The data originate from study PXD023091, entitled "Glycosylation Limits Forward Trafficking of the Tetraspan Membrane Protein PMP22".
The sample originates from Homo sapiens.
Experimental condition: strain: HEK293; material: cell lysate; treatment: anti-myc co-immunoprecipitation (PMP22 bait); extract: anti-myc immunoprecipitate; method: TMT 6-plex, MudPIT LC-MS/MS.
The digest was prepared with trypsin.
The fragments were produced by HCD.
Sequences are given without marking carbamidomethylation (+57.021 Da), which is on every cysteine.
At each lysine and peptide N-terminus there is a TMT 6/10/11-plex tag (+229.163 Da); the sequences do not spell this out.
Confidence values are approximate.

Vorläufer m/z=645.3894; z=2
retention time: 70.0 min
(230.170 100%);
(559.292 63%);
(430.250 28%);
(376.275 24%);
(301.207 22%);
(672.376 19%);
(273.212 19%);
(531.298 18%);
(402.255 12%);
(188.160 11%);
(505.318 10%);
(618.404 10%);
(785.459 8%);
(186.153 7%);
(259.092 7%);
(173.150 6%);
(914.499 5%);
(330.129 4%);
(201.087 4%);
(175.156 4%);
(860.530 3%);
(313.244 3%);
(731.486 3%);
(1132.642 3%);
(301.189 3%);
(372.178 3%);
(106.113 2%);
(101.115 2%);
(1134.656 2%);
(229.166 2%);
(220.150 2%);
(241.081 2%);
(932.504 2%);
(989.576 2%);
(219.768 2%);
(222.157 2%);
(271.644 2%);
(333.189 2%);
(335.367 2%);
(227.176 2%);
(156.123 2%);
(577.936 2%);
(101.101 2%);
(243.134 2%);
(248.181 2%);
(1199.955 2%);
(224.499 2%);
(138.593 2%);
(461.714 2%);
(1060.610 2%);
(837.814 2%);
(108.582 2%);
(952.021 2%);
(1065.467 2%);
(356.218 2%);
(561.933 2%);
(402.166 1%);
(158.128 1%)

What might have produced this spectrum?
AEEILEK [0.99]

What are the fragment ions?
{"y1+": 376.275, "y2+": 505.318, "y3+": 618.404, "y4+": 731.486, "y5+": 860.530, "y6+": 989.576, "b1+": 301.207, "b2+": 430.250, "b3+": 559.292, "b4+": 672.376, "b5+": 785.459, "b6+": 914.499, "a1+": 273.212, "a2+": 402.255, "a3+": 531.298, "int IL": 227.176, "int EE-H2O": 241.081, "int EI": 243.134, "int EE": 259.092, "int EIL": 356.218, "int EEI": 372.178, "tag ion": 230.170}